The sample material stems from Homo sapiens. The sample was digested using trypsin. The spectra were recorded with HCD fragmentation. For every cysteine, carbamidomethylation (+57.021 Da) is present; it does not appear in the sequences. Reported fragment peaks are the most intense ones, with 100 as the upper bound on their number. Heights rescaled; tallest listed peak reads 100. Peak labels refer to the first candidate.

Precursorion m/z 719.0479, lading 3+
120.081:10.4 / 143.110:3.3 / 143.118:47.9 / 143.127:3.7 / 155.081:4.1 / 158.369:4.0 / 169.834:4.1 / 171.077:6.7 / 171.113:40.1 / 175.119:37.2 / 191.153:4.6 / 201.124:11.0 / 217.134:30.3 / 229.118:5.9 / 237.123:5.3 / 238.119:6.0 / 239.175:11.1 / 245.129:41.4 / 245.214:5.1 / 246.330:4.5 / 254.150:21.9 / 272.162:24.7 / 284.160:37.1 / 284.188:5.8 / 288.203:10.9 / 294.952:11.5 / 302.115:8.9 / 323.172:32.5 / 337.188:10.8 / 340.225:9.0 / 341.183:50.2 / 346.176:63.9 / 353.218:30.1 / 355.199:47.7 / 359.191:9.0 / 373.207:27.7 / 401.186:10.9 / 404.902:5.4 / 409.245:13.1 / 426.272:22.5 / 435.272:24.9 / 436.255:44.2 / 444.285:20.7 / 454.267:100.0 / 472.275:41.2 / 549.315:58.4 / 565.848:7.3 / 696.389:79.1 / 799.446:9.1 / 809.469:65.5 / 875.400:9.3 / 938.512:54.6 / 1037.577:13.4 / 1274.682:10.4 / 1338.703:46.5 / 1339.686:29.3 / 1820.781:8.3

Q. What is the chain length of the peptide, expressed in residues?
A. 19 residues long.

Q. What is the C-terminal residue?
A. That is arginine (R).

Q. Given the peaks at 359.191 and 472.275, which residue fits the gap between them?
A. The separation is 113.084, consistent with leucine or isoleucine (L/I) at residue mass 113.084.

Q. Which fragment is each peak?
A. {"175.119": "y1 +R", "288.203": "y2 +I", "435.272": "y3 +F", "549.315": "y4 +N", "696.389": "y5 +F", "809.469": "y6 +L", "938.512": "y7 +E", "1037.577": "y8 +V", "171.113": "b2 +AV", "272.162": "b3 +T", "359.191": "b4 +S", "472.275": "b5 +L", "254.150": "b3-H2O", "341.183": "b4-H2O", "454.267": "b5-H2O", "143.118": "a2", "444.285": "a5", "155.081": "PG internal", "201.124": "VT internal", "217.134": "PF-CO internal", "229.118": "VE internal", "245.129": "PF internal", "302.115": "PGM(ox) internal", "346.176": "PFT internal", "401.186": "PGM(ox)V internal", "120.081": "Imm-F"}

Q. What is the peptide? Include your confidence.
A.
  AVTSLPFTPGM(ox)VELFNFIR, 0.99

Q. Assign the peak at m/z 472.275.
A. The ion b5 accounts for m/z 472.275: the first 5 residues (AVTSL), charge 1+.